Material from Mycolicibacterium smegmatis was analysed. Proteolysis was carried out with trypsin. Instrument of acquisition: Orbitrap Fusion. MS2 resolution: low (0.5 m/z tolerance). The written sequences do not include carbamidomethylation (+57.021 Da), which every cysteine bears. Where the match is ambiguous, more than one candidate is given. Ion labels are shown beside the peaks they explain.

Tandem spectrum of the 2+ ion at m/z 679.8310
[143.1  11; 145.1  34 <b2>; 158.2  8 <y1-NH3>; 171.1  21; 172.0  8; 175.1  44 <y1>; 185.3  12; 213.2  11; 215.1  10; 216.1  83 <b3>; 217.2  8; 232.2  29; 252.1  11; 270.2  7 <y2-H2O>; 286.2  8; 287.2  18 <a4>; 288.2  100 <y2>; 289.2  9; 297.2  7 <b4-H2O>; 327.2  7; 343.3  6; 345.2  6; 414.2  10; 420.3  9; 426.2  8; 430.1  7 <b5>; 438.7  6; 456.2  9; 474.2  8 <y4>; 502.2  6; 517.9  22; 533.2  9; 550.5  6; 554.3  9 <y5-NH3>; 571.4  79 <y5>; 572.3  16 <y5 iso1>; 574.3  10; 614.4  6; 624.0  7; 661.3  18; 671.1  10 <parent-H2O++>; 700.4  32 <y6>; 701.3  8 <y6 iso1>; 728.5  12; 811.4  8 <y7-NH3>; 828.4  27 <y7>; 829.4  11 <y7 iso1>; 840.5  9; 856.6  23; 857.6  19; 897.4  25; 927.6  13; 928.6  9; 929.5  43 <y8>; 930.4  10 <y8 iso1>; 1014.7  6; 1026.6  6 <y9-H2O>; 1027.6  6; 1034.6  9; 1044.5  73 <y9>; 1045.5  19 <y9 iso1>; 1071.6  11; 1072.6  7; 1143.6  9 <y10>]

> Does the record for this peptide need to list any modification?
No, nothing to report.

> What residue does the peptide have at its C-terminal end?
The residue is arginine (R).

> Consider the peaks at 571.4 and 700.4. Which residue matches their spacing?
A residue mass of 129.0, that of glutamate (E), matches the observed gap of 129.0.

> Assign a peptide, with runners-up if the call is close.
{"SGAVDTQEPADLR": "99%"}